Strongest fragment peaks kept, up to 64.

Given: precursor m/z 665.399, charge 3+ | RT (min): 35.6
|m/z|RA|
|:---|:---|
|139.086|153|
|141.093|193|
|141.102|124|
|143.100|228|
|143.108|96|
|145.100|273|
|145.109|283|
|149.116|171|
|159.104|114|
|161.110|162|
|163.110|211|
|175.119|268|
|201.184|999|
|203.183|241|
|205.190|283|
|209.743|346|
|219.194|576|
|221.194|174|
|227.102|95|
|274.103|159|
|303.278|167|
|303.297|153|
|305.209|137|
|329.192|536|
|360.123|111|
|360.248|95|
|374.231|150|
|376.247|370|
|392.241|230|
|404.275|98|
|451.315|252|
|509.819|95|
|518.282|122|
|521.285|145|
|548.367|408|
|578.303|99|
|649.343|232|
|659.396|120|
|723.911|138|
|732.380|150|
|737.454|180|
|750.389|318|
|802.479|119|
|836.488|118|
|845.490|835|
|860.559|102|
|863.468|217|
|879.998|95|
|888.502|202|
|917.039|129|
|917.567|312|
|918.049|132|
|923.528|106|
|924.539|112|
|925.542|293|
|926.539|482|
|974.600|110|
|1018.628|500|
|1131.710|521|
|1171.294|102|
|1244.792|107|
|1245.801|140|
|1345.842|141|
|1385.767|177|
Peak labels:
y1+ +K(itraq8) 451.315
y2+ +P 548.367
y5+ +GVR 860.559
y7+ +TG 1018.628
y7++ 509.819
y8+ +L 1131.710
y9+ +I 1244.792
y10+ +T 1345.842
y12++ +GA 737.454
b1+ +(itraq8)-S 392.241
b2+ +E 521.285
b3+ +G 578.303
b4+ +A 649.343
b5+ +T 750.389
b6+ +I 863.468
b12++ 723.911
b5-H2O+ 732.380
precursor-H2O+++ 659.396
intact tag 305.209
y9+ 13C 1245.801
Assignment: (itraq8)-SEGATILTGGVRPK(itraq8) (high, 99%)
Elemental formula: C73[13C]14H152N24[15N]2O26
Calculated monoisotopic mass: 1993.1781 Da
Explained intensity: 29%
Cleavages seen: 10 of 13
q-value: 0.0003
Observed mass: 1993.175 Da
Order taken from the database: T8-G9, G10-R12

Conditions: Sample origin: Triticum aestivum. Experimental condition: strain: near-isogenic line pair qDSI.4B.1-8; material: flag leaf; time: 7 days after anthesis; fraction: 8. The protease here was trypsin. The peptides were measured on Q Exactive HF.